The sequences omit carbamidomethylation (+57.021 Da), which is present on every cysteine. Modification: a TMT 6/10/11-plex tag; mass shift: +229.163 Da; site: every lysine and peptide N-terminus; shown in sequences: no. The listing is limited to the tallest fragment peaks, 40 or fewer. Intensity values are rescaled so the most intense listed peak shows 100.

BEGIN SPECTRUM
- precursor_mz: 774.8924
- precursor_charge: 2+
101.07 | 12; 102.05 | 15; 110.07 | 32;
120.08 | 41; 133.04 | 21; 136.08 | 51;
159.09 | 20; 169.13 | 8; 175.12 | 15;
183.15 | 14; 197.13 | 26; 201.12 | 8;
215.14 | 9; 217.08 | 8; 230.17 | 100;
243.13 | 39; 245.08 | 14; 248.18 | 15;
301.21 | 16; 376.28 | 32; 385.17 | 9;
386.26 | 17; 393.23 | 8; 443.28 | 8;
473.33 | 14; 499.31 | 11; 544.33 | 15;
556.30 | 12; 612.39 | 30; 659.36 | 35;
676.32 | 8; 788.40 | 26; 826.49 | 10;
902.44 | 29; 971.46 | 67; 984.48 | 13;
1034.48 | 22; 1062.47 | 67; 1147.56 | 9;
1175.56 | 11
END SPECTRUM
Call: GVGTDENCLIEI (0.99)
Elemental formula: C62[13C]4H110N15[15N]O24S
Calculated monoisotopic mass: 1547.7704 Da
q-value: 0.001
Protein match: Annexin A10 (ANXA10, Q9UJ72)
Protein positions: 104-115
Protein's organism: Homo sapiens
Neutral mass: 1547.770 Da
Cleavage: one end was not made by the enzyme
Fragment annotation:
102.05 imm(E)
133.04 imm(C(cam))
230.17 cleaved tag
243.13 y2-H2O+
386.26 b2+
443.28 b3+
544.33 b4+
659.36 b5+
788.40 b6+
902.44 b7+
1034.48 a8+
1062.47 b8+
1147.56 a9+
1175.56 b9+

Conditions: Material from Homo sapiens was analysed. Recorded for this sample: material: esophageal biopsy; multiplexed: Barrett's esophagus, paired adjacent normal and non-Barrett's control biopsies. The sample was digested using trypsin. The instrument used was Q Exactive HF-X. Fragments with a clear isotope pattern were recalculated as singly charged ions.